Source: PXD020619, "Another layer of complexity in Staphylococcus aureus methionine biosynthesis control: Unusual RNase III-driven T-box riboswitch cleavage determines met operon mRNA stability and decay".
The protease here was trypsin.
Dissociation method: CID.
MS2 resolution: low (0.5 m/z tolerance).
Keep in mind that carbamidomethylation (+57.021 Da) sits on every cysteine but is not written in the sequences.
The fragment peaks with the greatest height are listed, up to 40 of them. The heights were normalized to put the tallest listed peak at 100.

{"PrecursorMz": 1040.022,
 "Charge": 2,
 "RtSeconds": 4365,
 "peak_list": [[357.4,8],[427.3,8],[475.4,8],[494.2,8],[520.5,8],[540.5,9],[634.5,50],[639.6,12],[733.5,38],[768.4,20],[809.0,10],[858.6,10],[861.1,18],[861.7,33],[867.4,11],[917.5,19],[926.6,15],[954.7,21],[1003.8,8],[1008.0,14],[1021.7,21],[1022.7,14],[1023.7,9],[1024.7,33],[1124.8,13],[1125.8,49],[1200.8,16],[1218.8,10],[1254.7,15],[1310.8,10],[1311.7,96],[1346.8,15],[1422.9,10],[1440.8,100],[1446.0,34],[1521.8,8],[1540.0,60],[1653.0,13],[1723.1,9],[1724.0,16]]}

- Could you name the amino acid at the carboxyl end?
  The residue is arginine (R).

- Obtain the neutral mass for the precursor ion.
  Computed: 2078.029 Da. Method: (m/z − 1.00728) × 2.

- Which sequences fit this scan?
  VQQAIVEGETYQVNYTAR[Label:13C(6)15N(4)], probability 99%

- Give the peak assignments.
  1440.8 -> y12, 1311.7 -> y11, 1540.0 -> y13, 634.5 -> y5, 1125.8 -> y9, 733.5 -> y6, 1446.0 -> b13, 1024.7 -> y8, 861.7 -> y7, 954.7 -> b9, 1724.0 -> y15, 1200.8 -> b11-18, 926.6 -> y16^2 or a9, 1346.8 -> b12, 1254.7 -> y10, 1653.0 -> y14, 639.6 -> b6, 1218.8 -> b11, 1723.1 -> b15, 540.5 -> b5, 357.4 -> y3, 1521.8 -> y13-18, 427.3 -> b4, 520.5 -> y4

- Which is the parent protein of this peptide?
  Anthranilate/para-aminobenzoate synthase component I (pabB, A0A0H3K7H3), residues 126 to 143.